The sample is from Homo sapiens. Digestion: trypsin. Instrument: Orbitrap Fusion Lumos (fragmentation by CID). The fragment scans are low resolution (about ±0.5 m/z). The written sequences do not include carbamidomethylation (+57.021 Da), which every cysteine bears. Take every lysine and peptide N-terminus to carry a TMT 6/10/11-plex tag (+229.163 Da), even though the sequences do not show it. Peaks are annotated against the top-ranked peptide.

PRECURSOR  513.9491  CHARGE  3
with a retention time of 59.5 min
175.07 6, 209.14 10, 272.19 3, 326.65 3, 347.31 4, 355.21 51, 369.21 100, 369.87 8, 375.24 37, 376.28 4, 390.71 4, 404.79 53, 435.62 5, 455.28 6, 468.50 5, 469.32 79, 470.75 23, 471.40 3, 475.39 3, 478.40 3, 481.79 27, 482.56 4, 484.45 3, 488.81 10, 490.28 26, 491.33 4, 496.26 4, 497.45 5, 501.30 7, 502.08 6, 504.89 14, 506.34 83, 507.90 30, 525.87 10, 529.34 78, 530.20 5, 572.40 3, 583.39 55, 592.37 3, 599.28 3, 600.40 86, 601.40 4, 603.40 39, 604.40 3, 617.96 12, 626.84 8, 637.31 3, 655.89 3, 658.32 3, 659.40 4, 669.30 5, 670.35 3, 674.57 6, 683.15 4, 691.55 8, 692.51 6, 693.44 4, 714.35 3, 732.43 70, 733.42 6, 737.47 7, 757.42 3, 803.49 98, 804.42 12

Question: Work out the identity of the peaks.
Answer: y1 +R = 175.07, y3 +SL = 375.24, y4 +D = 490.28, y5 +L = 603.40, y6 +E = 732.43, y7 +A = 803.49, y8(2+) +H = 470.75, y9(2+) +A = 506.34, b3 +LGE = 529.34, b4 +A = 600.40, b5 +H = 737.47, b5(2+) = 369.21, b6(2+) +A = 404.79, b7(2+) +E = 469.32, b8(2+) +L = 525.87, b9(2+) +D = 583.39, b10(2+) +S = 626.84, b10-H2O(2+) = 617.96, prec-H2O(3+) = 507.90, y3 M+1 = 376.28, y4 M+1 = 491.33, b3 M+1 = 530.20, b4 M+1 = 601.40, y5 M+1 = 604.40, y6 M+1 = 733.42, y7 M+1 = 804.42

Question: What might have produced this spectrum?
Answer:
#1 LGEAHAELDSLR, probability 0.99

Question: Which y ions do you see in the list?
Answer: y1, y3, y4, y5, y6, y7, y8 and y9.